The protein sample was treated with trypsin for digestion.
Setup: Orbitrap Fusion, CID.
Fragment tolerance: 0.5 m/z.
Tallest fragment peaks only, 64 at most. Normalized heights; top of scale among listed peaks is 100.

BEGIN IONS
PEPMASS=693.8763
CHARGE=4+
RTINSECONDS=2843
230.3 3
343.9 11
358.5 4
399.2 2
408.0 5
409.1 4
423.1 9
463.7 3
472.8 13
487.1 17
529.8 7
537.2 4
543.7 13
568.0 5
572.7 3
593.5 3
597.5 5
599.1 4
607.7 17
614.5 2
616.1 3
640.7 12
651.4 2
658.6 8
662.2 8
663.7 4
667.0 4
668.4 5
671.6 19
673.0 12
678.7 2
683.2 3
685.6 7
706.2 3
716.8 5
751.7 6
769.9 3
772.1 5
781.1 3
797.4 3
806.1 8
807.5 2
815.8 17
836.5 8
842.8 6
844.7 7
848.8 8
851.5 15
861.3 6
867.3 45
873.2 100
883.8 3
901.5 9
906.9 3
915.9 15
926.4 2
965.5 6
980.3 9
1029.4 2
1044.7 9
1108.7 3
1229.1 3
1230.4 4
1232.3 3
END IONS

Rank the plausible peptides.
(+229.16)-QK(+229.16)EQLQQC(+57.02)QAEEEAGLLRR
P(correct): 99%

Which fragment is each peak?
{"423.1": "b3(2+)", "487.1": "b4(2+)", "543.7": "b5(2+)", "607.7": "b6(2+)", "614.5": "y5", "671.6": "b7(2+)", "685.6": "y6", "797.4": "y7-17", "815.8": "b9(2+)", "867.3": "b18(3+)", "915.9": "b11(2+)", "980.3": "b12(2+)", "1044.7": "b13(2+)", "1108.7": "b15(2+)"}

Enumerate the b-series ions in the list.
b3, b4, b5, b6, b7, b9, b11, b12, b13, b15 and b18.

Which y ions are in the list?
y5 and y6.

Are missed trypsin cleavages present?
The missed-cleavage count is 2, with no cut after K2 and R18.